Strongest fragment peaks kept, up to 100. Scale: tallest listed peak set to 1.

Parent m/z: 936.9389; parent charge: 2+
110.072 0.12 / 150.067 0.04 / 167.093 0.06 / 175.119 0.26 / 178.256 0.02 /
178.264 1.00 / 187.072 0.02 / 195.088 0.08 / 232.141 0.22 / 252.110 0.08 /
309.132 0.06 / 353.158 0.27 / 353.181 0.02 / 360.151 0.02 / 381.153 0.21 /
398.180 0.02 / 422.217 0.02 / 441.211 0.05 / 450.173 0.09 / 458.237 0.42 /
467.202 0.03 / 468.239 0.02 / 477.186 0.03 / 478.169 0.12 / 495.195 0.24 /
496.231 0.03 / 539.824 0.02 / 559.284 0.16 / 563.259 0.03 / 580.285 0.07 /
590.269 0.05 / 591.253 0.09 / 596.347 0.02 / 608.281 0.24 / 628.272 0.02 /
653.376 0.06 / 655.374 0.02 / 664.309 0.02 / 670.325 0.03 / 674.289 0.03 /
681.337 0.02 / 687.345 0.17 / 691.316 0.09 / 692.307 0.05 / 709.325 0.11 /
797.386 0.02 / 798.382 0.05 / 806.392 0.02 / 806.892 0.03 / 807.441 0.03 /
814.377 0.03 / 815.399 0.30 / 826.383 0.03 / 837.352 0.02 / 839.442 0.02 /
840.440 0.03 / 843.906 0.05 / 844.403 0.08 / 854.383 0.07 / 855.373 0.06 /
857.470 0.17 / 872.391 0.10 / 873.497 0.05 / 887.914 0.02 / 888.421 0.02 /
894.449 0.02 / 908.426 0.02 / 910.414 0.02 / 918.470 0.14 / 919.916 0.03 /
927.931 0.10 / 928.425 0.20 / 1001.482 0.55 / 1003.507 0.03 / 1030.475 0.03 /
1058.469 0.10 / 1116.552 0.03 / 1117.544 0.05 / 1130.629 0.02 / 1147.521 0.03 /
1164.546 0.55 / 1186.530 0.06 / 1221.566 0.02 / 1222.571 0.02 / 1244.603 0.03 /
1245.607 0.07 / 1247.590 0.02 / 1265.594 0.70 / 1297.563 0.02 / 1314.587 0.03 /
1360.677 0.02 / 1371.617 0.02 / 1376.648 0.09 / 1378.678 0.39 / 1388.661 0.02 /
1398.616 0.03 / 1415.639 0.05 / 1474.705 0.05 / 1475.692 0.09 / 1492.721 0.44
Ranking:
- GEGHNLTYWQQTPEGR (0.99)
Modified residues: none
Formula: C81H117N25O27
Calculated mass: 1871.8551 Da
Intensity explained: 75%
Backbone bonds with an ion: 13 of 15
Order not shown by the fragments: G3-H4, P13-E14
Peak assignments: {"immonium H": 110.07, "internal GH-CO": 167.09, "y1+": 175.12, "b2+": 187.07, "internal GH": 195.09, "y2+": 232.14, "internal HN": 252.11, "internal GHN": 309.13, "a4+": 353.16, "b4+": 381.15, "internal GHNL": 422.22, "y4-NH3+": 441.21, "y4+": 458.24, "a5+": 467.20, "b5-H2O+": 477.19, "b5-NH3+": 478.17, "b5+": 495.20, "y5+": 559.28, "a6+": 580.29, "b6-H2O+": 590.27, "b6-NH3+": 591.25, "b6+": 608.28, "a7+": 681.34, "y6+": 687.35, "b7-H2O+": 691.32, "b7-NH3+": 692.31, "b7+": 709.33, "y7-H2O+": 797.39, "y7-NH3+": 798.38, "y13-H2O++": 806.39, "y13-H2O++ M+1": 806.89, "y7+": 815.40, "y14++": 843.91, "y14++ M+1": 844.40, "b8-H2O+": 854.38, "b8+": 872.39, "y15++": 908.43, "precursor-H2O++": 927.93, "precursor-NH3++": 928.43, "y8+": 1001.48, "a9+": 1030.48, "b9+": 1058.47, "y9-NH3+": 1147.52, "y9+": 1164.55, "b10+": 1186.53, "y10-H2O+": 1247.59, "y10+": 1265.59, "b11-NH3+": 1297.56, "b11+": 1314.59, "y11-H2O+": 1360.68, "y11+": 1378.68, "b12-NH3+": 1398.62, "b12+": 1415.64, "y12-H2O+": 1474.71, "y12-NH3+": 1475.69, "y12+": 1492.72}

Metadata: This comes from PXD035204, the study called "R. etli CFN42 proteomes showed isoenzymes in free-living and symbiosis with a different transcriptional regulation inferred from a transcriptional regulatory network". Sample origin: Rhizobium etli CFN 42. Conditions of this sample: strain: CFN42; material: free-living cells; setting: free-living culture; time: 6 h growth; medium: minimal medium with ammonium chloride and succinate. Enzymatic digestion was performed using trypsin. Instrument: LTQ; fragmentation: HCD.